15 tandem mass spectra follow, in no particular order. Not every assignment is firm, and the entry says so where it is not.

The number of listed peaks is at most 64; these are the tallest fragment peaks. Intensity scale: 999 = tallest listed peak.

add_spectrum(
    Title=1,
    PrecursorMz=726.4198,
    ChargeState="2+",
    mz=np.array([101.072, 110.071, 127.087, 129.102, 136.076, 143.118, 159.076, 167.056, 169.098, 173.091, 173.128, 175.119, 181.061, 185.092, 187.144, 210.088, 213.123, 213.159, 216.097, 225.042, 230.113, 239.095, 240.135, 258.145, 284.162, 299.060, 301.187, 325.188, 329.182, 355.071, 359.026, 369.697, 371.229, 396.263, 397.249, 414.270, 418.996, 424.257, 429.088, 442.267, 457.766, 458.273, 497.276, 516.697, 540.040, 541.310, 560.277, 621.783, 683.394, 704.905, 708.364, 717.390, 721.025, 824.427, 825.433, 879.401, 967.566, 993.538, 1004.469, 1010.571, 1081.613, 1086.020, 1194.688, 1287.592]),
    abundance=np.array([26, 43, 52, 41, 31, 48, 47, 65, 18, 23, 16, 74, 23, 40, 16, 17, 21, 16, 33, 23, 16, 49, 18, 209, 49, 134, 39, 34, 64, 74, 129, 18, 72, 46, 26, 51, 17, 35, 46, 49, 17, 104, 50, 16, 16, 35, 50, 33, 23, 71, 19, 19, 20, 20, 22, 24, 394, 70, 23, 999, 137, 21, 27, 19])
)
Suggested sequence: TGVLAPGQK(+43.01)VPSVR, unlikely
Neutral mass: 1450.825 Da
Fragment ions:
m/z 101.072: imm Q
m/z 159.076: b2
m/z 169.098: AP internal
m/z 175.119: y1
m/z 185.092: PS internal
m/z 213.159: VL internal
m/z 240.135: b3-H2O
m/z 258.145: b3
m/z 284.162: VPS internal
m/z 371.229: b4
m/z 414.270: a5
m/z 424.257: b5-H2O
m/z 442.267: b5
m/z 458.273: y4
m/z 497.276: y9-NH3++
m/z 541.310: y10++
m/z 1010.571: y9
m/z 1081.613: y10
m/z 1194.688: y11

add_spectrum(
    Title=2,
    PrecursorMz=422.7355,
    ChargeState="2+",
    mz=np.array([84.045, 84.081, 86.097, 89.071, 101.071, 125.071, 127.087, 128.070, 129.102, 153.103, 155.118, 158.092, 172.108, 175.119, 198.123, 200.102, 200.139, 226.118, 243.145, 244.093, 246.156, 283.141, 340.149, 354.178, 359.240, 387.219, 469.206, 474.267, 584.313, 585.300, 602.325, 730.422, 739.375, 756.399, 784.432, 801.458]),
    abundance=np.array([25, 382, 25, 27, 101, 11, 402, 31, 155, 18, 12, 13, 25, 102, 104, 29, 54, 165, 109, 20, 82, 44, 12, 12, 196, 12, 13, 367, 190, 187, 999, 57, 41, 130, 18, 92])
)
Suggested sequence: AK(+43.01)QDLAR, probable
Mass error: +0.2 ppm
Bond coverage: 6 of 6
Neutral mass: 843.456 Da
Fragment ions:
m/z 84.045: imm Q-NH3
m/z 86.097: imm L/I
m/z 101.071: imm Q
m/z 158.092: y1-NH3
m/z 175.119: y1
m/z 226.118: b2-NH3
m/z 243.145: b2
m/z 244.093: QD internal
m/z 246.156: y2
m/z 354.178: b3-NH3
m/z 359.240: y3
m/z 387.219: y6++
m/z 469.206: b4-NH3
m/z 474.267: y4
m/z 584.313: y5-H2O
m/z 585.300: y5-NH3
m/z 602.325: y5
m/z 756.399: y6-NH3

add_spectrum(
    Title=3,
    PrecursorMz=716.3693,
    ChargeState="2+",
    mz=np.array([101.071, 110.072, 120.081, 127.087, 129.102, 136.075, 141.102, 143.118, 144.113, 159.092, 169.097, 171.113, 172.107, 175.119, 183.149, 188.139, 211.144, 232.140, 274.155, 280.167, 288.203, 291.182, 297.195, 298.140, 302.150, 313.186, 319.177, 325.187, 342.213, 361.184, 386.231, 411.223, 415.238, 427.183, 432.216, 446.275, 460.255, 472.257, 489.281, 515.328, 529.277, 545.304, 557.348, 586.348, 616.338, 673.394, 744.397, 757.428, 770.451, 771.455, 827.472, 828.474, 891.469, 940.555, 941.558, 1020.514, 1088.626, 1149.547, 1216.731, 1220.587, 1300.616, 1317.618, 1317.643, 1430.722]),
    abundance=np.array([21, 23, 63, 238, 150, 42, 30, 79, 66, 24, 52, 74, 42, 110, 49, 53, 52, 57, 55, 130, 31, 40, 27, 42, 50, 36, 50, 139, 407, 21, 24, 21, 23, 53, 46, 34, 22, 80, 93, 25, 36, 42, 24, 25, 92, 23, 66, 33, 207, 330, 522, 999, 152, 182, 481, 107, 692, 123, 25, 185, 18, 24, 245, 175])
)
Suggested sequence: LPAEEFQALAEGR via the M+1 peak, confident
Bond coverage: 12 of 12
Neutral mass: 1430.724 Da (M+1 peak)
Fragment ions:
m/z 101.071: imm Q
m/z 120.081: imm F
m/z 175.119: y1
m/z 183.149: a2
m/z 211.144: b2
m/z 232.140: y2
m/z 361.184: y3
m/z 411.223: b4
m/z 432.216: y4
m/z 545.304: y5
m/z 616.338: y6
m/z 744.397: y7
m/z 891.469: y8
m/z 1020.514: y9
m/z 1149.547: y10
m/z 1220.587: y11
m/z 1300.616: y12-NH3
m/z 1317.643: y12
m/z 1430.722: parent

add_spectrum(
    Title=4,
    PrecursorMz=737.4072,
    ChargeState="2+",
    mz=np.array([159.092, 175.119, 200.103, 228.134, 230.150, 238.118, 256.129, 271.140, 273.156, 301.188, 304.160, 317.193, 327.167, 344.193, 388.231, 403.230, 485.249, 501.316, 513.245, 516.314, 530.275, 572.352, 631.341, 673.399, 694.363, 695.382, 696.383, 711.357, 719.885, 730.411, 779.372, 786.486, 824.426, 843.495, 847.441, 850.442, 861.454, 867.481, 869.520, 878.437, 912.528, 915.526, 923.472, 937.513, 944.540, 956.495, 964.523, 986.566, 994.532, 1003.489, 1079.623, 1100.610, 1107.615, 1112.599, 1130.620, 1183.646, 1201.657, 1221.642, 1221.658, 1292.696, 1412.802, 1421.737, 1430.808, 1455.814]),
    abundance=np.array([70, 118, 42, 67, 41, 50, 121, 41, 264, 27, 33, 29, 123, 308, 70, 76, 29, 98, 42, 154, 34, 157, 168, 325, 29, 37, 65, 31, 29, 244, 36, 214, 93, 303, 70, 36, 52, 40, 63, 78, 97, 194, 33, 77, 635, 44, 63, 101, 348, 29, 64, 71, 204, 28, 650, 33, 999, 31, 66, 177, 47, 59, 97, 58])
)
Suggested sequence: TK(+43.01)AWTLVDIVER, probable
Mass error: +0.8 ppm
Bond coverage: 10 of 11
Neutral mass: 1472.800 Da
Fragment ions:
m/z 159.092: imm W
m/z 175.119: y1
m/z 256.129: b2-NH3
m/z 273.156: b2
m/z 304.160: y2
m/z 327.167: b3-NH3
m/z 344.193: b3
m/z 403.230: y3
m/z 513.245: b4-NH3
m/z 516.314: y4
m/z 530.275: b4
m/z 631.341: y5
m/z 730.411: y6
m/z 843.495: y7
m/z 944.540: y8
m/z 1130.620: y9
m/z 1183.646: y10-H2O
m/z 1201.657: y10

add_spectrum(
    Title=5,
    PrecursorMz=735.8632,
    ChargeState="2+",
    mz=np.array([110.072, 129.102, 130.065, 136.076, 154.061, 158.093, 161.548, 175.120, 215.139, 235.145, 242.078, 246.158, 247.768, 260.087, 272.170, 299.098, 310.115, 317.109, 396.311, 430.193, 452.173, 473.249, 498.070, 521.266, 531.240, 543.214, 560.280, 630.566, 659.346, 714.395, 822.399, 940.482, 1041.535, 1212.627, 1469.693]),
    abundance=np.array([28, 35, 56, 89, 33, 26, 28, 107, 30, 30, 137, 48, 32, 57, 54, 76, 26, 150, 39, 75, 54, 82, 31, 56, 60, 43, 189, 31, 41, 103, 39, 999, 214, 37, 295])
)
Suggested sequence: (+57.02)-DSGLTPEQISNPR, possible; else D(+57.02)SGLTPEQISNPR, unlikely
Too few site-determining ions to place the modification firmly.
Neutral mass: 1469.712 Da
Fragment ions, assuming the first:
m/z 158.093: y1-NH3
m/z 175.120: y1
m/z 215.139: LT internal
m/z 242.078: b2-H2O
m/z 260.087: b2
m/z 272.170: y2
m/z 299.098: b3-H2O
m/z 317.109: b3
m/z 430.193: b4
m/z 473.249: y4
m/z 521.266: y9++
m/z 531.240: b5
m/z 714.395: y6
m/z 940.482: y8
m/z 1041.535: y9

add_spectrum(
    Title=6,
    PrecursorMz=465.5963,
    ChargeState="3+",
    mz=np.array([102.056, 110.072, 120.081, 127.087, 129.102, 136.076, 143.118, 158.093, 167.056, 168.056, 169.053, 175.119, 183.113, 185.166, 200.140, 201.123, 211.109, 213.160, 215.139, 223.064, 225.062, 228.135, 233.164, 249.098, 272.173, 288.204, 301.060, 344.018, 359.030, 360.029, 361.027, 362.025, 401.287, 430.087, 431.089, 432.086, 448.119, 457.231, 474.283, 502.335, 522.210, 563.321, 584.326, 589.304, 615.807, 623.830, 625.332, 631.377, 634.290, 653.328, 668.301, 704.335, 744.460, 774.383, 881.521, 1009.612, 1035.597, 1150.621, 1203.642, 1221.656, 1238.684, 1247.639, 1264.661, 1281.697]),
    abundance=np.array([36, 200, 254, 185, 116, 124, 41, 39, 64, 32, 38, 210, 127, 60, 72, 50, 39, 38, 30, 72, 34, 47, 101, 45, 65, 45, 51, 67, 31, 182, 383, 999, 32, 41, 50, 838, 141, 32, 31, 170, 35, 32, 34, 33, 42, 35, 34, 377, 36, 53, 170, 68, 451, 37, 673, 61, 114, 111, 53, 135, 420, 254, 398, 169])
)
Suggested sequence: INDK(+43.01)HIETILR, probable
Mass error: -0.5 ppm
Bond coverage: 9 of 10
Neutral mass: 1393.767 Da
Fragment ions:
m/z 102.056: imm E
m/z 110.072: imm H
m/z 158.093: y1-NH3
m/z 175.119: y1
m/z 200.140: a2
m/z 211.109: b2-NH3
m/z 228.135: b2
m/z 288.204: y2
m/z 401.287: y3
m/z 502.335: y4
m/z 584.326: y9++
m/z 631.377: y5
m/z 634.290: b5-NH3
m/z 744.460: y6
m/z 881.521: y7
m/z 1035.597: y8-NH3
m/z 1150.621: y9-NH3
m/z 1203.642: b10-NH3
m/z 1264.661: y10-NH3
m/z 1281.697: y10

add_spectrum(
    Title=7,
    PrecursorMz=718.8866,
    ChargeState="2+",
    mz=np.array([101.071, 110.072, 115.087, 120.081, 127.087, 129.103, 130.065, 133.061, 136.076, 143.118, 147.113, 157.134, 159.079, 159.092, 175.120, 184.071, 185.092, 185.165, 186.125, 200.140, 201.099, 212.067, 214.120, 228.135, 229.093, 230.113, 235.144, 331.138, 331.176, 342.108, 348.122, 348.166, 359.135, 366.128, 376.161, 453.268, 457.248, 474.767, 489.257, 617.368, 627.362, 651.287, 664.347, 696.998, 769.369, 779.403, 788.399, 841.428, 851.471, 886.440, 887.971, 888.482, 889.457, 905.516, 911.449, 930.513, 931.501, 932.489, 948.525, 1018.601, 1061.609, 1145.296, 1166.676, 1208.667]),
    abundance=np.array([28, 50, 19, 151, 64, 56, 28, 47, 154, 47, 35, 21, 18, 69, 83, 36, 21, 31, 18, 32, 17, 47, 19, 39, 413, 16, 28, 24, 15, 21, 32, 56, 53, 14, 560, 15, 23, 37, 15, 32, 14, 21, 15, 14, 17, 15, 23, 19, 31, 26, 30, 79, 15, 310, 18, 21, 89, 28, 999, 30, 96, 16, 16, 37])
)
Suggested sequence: NNFLPSFGK(+43.01)ITR, probable
Mass error: +1.0 ppm
Bond coverage: 6 of 11
Neutral mass: 1435.759 Da
Fragment ions:
m/z 120.081: imm F
m/z 175.120: y1
m/z 185.092: PS internal
m/z 201.099: a2
m/z 212.067: b2-NH3
m/z 229.093: b2
m/z 348.166: a3
m/z 359.135: b3-NH3
m/z 376.161: b3
m/z 474.767: y8++
m/z 617.368: y5
m/z 851.471: y7
m/z 930.513: y8-H2O
m/z 931.501: y8-NH3
m/z 948.525: y8
m/z 1061.609: y9
m/z 1208.667: y10

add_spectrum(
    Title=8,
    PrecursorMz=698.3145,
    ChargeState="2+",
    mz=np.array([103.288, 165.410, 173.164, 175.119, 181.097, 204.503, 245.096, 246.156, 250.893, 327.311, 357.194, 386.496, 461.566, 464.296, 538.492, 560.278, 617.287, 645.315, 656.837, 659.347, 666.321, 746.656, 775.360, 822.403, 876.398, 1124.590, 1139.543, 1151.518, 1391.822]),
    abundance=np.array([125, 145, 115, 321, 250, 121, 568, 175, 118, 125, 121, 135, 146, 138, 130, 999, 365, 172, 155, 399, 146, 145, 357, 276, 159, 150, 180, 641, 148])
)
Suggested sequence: PM(+15.99)FQTGTPETDR, probable
Mass error: +0.6 ppm
Bond coverage: 5 of 11
Neutral mass: 1394.614 Da
Fragment ions:
m/z 175.119: y1
m/z 181.097: b2-CH4SO
m/z 245.096: b2
m/z 617.287: y5
m/z 666.321: parent-CH4SO++
m/z 775.360: y7
m/z 876.398: b8
m/z 1151.518: y10

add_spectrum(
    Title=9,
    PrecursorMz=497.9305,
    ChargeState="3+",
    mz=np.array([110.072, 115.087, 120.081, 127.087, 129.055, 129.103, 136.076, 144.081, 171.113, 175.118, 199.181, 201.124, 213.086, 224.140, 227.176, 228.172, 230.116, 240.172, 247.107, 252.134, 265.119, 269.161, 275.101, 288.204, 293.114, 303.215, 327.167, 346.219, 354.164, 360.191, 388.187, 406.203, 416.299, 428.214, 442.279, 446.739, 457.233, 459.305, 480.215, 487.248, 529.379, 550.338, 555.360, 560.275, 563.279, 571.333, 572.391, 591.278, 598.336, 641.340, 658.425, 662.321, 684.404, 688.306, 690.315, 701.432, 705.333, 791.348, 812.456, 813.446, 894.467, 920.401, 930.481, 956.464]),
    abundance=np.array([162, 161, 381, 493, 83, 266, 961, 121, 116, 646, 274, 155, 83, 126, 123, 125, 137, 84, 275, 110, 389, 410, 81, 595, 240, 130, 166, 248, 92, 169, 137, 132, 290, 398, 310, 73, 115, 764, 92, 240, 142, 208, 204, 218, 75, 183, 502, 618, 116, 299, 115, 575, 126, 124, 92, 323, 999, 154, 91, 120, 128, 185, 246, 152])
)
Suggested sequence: TPTQYAEEIK(+43.01)IR, probable
Mass error: -2.2 ppm
Bond coverage: 8 of 11
Neutral mass: 1490.770 Da
Fragment ions:
m/z 136.076: imm Y
m/z 171.113: a2
m/z 175.118: y1
m/z 288.204: y2
m/z 327.167: PTQ internal
m/z 428.214: b4
m/z 442.279: y3-NH3
m/z 459.305: y3
m/z 555.360: y4-NH3
m/z 563.279: a5
m/z 572.391: y4
m/z 591.278: b5
m/z 662.321: b6
m/z 684.404: y5-NH3
m/z 690.315: PTQYAE internal
m/z 701.432: y5
m/z 812.456: y6-H2O
m/z 813.446: y6-NH3
m/z 920.401: b8

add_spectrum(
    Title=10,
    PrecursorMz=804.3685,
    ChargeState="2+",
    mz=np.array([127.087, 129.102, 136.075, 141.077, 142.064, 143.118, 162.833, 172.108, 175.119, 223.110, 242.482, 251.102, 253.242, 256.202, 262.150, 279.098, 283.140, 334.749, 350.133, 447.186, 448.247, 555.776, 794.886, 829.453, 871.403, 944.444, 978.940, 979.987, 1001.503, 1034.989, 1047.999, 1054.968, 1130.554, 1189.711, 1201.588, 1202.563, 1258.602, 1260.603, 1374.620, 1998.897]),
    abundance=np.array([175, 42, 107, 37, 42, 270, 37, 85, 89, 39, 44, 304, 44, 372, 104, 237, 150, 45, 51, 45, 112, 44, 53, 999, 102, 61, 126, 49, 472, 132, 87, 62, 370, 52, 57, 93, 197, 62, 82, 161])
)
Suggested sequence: DYAGAED(+57.02)PGVQSVSR, likely
Neutral mass: 1606.722 Da
Fragment ions:
m/z 136.075: imm Y
m/z 175.119: y1
m/z 251.102: a2
m/z 262.150: y2
m/z 279.098: b2
m/z 350.133: b3
m/z 448.247: y4
m/z 829.453: y8
m/z 1001.503: y9
m/z 1130.554: y10
m/z 1201.588: y11
m/z 1258.602: y12

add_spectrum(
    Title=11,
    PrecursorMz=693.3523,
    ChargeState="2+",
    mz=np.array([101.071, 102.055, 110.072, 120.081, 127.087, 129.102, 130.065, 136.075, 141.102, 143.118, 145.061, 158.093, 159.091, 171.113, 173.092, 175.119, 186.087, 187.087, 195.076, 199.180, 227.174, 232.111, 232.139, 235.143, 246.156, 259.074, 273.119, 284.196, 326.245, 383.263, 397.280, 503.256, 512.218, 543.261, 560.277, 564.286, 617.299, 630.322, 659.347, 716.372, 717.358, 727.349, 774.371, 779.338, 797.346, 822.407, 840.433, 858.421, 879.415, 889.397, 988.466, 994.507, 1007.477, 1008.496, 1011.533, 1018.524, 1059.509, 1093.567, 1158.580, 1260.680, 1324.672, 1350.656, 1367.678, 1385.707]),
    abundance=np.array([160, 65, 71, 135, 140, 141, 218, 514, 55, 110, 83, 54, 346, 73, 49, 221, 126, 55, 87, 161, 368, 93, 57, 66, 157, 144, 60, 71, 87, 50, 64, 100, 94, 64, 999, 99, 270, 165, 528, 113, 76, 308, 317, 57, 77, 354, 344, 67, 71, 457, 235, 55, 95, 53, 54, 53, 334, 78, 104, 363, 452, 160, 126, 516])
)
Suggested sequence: QM(+15.99)VK(+43.01)LYNQFR, probable
Mass error: -1.5 ppm
Bond coverage: 5 of 9
Neutral mass: 1384.690 Da
Fragment ions:
m/z 101.071: a1
m/z 120.081: imm F
m/z 136.075: imm Y
m/z 158.093: y1-NH3
m/z 175.119: y1
m/z 259.074: b2-NH3
m/z 564.286: y4
m/z 659.347: b5
m/z 727.349: y5
m/z 822.407: b6
m/z 840.433: y6
m/z 994.507: y7-NH3
m/z 1011.533: y7
m/z 1093.567: y8-NH3

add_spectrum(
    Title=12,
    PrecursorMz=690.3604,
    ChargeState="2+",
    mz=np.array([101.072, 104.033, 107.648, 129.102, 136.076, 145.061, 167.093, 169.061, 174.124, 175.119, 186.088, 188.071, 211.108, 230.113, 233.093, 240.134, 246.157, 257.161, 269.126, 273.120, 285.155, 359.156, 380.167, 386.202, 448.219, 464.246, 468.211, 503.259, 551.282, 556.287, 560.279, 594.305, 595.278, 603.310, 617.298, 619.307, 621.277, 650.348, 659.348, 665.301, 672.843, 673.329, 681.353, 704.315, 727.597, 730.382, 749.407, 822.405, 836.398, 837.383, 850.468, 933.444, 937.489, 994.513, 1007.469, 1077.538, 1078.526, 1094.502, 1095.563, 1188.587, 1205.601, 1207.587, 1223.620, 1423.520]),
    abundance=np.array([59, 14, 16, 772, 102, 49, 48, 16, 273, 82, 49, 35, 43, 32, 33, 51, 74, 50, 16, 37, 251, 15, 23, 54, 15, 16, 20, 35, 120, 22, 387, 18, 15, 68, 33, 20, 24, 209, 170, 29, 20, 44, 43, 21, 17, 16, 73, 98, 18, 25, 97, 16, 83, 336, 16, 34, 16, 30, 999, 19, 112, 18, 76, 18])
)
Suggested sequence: (+57.02)-VQTGSTVVSTSTR, probable
Mass error: +0.7 ppm
Bond coverage: 10 of 12
Neutral mass: 1378.706 Da
Fragment ions:
m/z 101.072: imm Q
m/z 129.102: a1
m/z 145.061: GS internal
m/z 175.119: y1
m/z 230.113: QT internal
m/z 257.161: a2
m/z 285.155: b2
m/z 386.202: b3
m/z 464.246: y4
m/z 551.282: y5
m/z 603.310: y12-H2O++
m/z 650.348: y6
m/z 681.353: parent-H2O++
m/z 730.382: b7
m/z 749.407: y7
m/z 850.468: y8
m/z 937.489: y9
m/z 994.513: y10
m/z 1077.538: y11-H2O
m/z 1078.526: y11-NH3
m/z 1095.563: y11
m/z 1188.587: b12-NH3
m/z 1205.601: b12
m/z 1223.620: y12

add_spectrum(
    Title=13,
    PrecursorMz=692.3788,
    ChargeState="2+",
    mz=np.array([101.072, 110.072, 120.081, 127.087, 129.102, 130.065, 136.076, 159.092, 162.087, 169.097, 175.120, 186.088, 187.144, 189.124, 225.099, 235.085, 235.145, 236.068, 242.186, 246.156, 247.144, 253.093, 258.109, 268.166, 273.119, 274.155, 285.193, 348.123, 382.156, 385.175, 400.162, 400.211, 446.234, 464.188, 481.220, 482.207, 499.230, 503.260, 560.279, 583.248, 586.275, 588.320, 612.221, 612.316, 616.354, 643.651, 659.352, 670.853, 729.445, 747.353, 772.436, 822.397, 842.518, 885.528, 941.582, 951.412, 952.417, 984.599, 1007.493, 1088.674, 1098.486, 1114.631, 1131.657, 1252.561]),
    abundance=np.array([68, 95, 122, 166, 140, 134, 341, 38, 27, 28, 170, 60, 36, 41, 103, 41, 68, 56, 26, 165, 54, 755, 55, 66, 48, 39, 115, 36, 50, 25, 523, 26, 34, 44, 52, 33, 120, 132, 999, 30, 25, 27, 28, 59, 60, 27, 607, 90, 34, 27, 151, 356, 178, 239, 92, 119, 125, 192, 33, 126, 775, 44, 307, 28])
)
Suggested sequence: DHFVLLAK(+43.01)NQR, probable
Mass error: +0.8 ppm
Bond coverage: 7 of 10
Neutral mass: 1382.743 Da
Fragment ions:
m/z 101.072: imm Q
m/z 110.072: imm H
m/z 120.081: imm F
m/z 175.120: y1
m/z 225.099: a2
m/z 235.085: b2-H2O
m/z 247.144: FV internal
m/z 253.093: b2
m/z 382.156: b3-H2O
m/z 400.162: b3
m/z 481.220: b4-H2O
m/z 499.230: b4
m/z 588.320: y4
m/z 612.316: b5
m/z 659.352: y5
m/z 772.436: y6
m/z 885.528: y7
m/z 984.599: y8
m/z 1114.631: y9-NH3
m/z 1131.657: y9

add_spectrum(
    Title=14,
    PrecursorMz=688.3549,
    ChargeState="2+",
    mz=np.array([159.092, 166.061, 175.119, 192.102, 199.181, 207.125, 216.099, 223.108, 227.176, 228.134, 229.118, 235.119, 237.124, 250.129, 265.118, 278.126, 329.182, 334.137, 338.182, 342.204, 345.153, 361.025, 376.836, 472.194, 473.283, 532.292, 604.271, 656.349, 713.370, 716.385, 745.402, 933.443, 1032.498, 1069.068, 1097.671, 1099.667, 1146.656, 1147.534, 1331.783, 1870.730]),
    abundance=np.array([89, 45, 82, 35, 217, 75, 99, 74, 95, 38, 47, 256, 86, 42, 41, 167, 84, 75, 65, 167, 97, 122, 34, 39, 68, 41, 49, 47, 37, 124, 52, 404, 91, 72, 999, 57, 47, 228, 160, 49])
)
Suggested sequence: LLDVGC(+57.02)GWGGLAR via the M+2 peak, confident
Bond coverage: 6 of 12
Neutral mass: 1374.695 Da (M+2 peak)
Fragment ions:
m/z 159.092: imm W
m/z 175.119: y1
m/z 199.181: a2
m/z 227.176: b2
m/z 228.134: GGL internal
m/z 342.204: b3
m/z 473.283: y5
m/z 716.385: y7
m/z 933.443: y9
m/z 1032.498: y10
m/z 1147.534: y11

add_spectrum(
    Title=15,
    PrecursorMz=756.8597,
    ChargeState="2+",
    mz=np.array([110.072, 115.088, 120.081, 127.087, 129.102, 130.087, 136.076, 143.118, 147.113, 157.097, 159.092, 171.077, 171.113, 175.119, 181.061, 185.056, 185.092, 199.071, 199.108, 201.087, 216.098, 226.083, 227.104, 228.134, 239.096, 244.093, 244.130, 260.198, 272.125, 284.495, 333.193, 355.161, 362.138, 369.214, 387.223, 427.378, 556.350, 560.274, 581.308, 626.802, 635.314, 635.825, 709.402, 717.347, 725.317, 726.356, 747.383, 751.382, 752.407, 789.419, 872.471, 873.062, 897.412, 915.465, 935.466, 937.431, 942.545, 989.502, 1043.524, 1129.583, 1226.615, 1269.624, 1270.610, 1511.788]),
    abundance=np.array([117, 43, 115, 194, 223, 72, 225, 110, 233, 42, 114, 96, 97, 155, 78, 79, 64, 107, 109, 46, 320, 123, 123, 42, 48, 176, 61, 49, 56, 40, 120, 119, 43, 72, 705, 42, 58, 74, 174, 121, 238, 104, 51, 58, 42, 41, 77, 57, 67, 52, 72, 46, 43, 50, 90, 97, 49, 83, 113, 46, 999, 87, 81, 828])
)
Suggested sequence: NEPEQYK(+43.01)TFWK, probable
Mass error: +0.2 ppm
Bond coverage: 7 of 10
Neutral mass: 1511.705 Da
Fragment ions:
m/z 120.081: imm F
m/z 129.102: y1-H2O
m/z 130.087: y1-NH3
m/z 136.076: imm Y
m/z 147.113: y1
m/z 159.092: imm W
m/z 216.098: a2
m/z 226.083: b2-H2O
m/z 244.093: b2
m/z 333.193: y2
m/z 355.161: PEQ internal
m/z 581.308: y4
m/z 626.802: y9-NH3++
m/z 635.314: y9++
m/z 752.407: y5
m/z 915.465: y6
m/z 1043.524: y7
m/z 1269.624: y9

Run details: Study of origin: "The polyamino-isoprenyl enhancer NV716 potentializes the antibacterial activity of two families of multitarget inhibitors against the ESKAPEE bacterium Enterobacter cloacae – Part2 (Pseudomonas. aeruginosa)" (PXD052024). Organism(s): Pseudomonas aeruginosa BWHPSA046. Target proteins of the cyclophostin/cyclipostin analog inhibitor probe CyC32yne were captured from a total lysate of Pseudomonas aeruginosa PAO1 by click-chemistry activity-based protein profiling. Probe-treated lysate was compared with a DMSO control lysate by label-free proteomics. Cleavage enzyme: trypsin. MS used: Q Exactive Plus. Charge deconvolution was applied to those fragments whose charge was readable.